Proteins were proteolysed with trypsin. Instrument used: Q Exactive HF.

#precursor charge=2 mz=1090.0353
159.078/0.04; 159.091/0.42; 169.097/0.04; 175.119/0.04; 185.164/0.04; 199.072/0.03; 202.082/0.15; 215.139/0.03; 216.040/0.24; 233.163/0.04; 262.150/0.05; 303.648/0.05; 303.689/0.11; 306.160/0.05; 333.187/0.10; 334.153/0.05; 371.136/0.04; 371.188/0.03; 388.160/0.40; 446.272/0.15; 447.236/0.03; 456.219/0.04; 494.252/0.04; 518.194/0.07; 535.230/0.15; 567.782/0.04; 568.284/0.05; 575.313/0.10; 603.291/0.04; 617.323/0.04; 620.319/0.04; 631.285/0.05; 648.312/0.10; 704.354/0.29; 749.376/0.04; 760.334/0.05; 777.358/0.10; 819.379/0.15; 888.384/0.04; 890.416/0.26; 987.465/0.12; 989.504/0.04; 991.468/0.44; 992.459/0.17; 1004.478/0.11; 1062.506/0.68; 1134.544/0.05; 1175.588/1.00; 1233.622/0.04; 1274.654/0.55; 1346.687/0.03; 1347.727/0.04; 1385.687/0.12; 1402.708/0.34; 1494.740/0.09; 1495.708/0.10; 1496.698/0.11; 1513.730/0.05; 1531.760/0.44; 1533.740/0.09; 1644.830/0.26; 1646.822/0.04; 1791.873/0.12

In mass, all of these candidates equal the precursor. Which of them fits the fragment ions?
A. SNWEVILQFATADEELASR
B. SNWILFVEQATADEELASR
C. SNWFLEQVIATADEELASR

Answer: C

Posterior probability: 99%
Ions assigned: 175.12 -> y1, 262.15 -> y2, 333.19 -> y3, 446.27 -> y4, 575.31 -> y5, 704.35 -> y6, 819.38 -> y7, 890.42 -> y8, 991.47 -> y9, 1062.51 -> y10, 1175.59 -> y11, 1274.65 -> y12, 1402.71 -> y13, 1531.76 -> y14, 1644.83 -> y15, 989.50 -> y17++, 202.08 -> b2, 388.16 -> b3, 535.23 -> b4, 648.31 -> b5, 777.36 -> b6, 1004.48 -> b8, 1385.69 -> y13-NH3, 1513.73 -> y14-H2O, 371.14 -> b3-NH3, 631.29 -> b5-NH3, 760.33 -> b6-NH3, 888.38 -> b7-NH3, 987.47 -> b8-NH3, 620.32 -> a5, 306.16 -> WF-CO internal, 334.15 -> WF internal, 447.24 -> WFL internal, 159.09 -> immonium W